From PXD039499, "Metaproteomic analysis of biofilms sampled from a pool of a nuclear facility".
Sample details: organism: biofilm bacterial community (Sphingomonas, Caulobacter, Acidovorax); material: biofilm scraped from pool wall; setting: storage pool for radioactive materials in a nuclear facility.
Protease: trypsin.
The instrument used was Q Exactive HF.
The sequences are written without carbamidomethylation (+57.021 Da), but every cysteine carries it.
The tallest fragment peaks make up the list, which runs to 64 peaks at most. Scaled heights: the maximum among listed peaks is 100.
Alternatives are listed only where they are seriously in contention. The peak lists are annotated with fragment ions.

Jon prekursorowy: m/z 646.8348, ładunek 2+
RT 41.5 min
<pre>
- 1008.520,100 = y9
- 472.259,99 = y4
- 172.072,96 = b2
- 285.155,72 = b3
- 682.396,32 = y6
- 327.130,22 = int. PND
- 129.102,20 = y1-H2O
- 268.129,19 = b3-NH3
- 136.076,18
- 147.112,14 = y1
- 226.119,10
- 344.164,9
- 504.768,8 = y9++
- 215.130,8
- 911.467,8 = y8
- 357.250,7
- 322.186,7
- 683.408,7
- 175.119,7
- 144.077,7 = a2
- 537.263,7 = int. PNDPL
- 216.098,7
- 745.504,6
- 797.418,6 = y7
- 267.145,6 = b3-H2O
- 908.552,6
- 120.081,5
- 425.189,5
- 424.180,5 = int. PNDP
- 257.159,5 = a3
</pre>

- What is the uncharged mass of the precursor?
  The m/z less the proton mass (1.00728), all multiplied by 2, is 1291.655 Da.

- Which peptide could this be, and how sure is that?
  NGIPNDPLPPMK, very strong, 99%

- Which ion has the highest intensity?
  What appears at m/z 1008.520 is y9, namely the last 9 residues (PNDPLPPMK), charge 1+.

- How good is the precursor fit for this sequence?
  Taking 646.8370 as the calculated m/z, the error equals -3.4 ppm.

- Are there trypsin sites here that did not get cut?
  No missed cleavages.

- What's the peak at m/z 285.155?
  m/z 285.155: b3, the first 3 residues (NGI), charge 1+.